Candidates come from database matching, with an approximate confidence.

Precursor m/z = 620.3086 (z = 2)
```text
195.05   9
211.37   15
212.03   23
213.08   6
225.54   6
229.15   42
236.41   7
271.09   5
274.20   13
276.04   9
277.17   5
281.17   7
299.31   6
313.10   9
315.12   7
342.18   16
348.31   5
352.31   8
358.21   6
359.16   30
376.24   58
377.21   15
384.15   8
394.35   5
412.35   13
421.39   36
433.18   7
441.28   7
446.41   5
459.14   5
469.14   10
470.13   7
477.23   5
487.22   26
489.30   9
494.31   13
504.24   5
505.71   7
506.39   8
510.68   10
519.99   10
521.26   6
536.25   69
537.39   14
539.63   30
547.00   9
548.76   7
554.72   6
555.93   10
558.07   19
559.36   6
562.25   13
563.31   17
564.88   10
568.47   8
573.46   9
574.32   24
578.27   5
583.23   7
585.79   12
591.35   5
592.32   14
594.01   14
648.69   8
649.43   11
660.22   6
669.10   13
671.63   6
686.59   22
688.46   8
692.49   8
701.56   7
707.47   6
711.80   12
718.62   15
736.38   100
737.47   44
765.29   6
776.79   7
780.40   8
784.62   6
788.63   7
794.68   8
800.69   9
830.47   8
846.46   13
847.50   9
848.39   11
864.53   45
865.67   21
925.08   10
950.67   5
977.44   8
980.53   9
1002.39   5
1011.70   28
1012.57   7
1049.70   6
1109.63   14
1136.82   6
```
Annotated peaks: [(274.20, "y2+"), (421.39, "y3+"), (536.25, "y4+"), (649.43, "y5+"), (736.38, "y6+"), (864.53, "y7+"), (1011.70, "y8+"), (506.39, "y8++"), (229.15, "b2+"), (376.24, "b3+"), (504.24, "b4+"), (591.35, "b5+"), (846.46, "y7-H2O+"), (212.03, "b2-NH3+"), (358.21, "b3-H2O+"), (359.16, "b3-NH3+"), (487.22, "b4-NH3+"), (574.32, "b5-NH3+"), (348.31, "a3+"), (563.31, "y9++ or a5+"), (377.21, "b3+ isotope"), (537.39, "y4+ isotope"), (737.47, "y6+ isotope"), (847.50, "y7-H2O+ isotope"), (865.67, "y7+ isotope"), (1012.57, "y8+ isotope")]
Interpretation: NNFQSLDFVR
Probability correct: 99%
Mods: none | Chemical formula: C55H82N16O17 | Precursor error: -1.4 ppm | Share of listed intensity explained: 50% | Measured neutral mass: 1238.603 Da

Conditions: Species sampled: Sus scrofa domesticus. Digestion: trypsin. Spectra were acquired by CID fragmentation; the instrument was LTQ Orbitrap Velos. Fragments were measured at unit resolution, so match them within 0.5 m/z.